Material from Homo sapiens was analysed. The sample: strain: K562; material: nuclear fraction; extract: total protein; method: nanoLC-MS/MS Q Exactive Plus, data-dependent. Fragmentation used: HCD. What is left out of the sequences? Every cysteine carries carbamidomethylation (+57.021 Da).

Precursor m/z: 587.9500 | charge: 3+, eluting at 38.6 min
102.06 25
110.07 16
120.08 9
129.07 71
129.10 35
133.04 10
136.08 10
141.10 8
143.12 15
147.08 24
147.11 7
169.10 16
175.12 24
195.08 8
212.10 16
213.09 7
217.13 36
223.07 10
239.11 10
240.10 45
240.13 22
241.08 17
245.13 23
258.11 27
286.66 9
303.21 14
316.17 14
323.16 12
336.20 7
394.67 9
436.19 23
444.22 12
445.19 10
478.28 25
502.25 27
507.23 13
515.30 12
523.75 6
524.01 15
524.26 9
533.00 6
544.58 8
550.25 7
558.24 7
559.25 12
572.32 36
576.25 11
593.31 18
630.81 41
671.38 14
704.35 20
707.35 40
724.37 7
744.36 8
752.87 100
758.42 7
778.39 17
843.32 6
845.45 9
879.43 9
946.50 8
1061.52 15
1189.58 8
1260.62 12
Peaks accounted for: 147.11: y1, 303.21: y2, 515.30: y4, 572.32: y5, 286.66: y5++, 671.38: y6, 336.20: y6++, 758.42: y7, 845.45: y8, 946.50: y9, 1061.52: y10, 1189.58: y11, 1260.62: y12, 630.81: y12++, 704.35: y13++, 752.87: y14++, 502.25: y14+++, 258.11: b2, 129.10: y1-H2O, 744.36: y14-NH3++, 240.10: b2-H2O, 241.08: b2-NH3, 102.06: a1, 316.17: int(PFA), 444.22: int(QPFA), 559.25: int(PFAQD), 120.08: Imm-F
Suggested sequence: EQPFAQDTSSVGPDRK
Certainty: 99%
Other candidates: none
Formula: C74H116N22O28
Bond coverage: 13 of 15
Measured neutral mass: 1760.828 Da
Residues the ladder does not order: E1-Q2, P13-D14